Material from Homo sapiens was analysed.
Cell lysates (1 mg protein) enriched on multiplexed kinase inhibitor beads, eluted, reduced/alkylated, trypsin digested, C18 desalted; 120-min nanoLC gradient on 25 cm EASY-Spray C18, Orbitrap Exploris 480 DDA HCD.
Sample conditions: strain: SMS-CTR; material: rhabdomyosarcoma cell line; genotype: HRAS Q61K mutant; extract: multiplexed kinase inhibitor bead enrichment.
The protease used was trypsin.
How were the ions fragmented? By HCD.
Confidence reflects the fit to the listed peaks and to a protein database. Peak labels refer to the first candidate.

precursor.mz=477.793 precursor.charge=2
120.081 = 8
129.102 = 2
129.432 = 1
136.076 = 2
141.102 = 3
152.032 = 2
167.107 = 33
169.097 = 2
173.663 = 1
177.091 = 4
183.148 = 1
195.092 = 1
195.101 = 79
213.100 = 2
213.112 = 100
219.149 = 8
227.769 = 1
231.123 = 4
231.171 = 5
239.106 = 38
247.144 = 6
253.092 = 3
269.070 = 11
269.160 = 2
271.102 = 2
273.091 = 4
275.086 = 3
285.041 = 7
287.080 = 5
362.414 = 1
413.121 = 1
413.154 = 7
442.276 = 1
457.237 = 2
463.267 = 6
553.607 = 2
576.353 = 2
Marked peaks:
141.102 a2
169.097 b2
269.160 y2
442.276 y8²⁺
463.267 y4
576.353 y5
Putative peptide: APPILPPHL (favoured, 75%)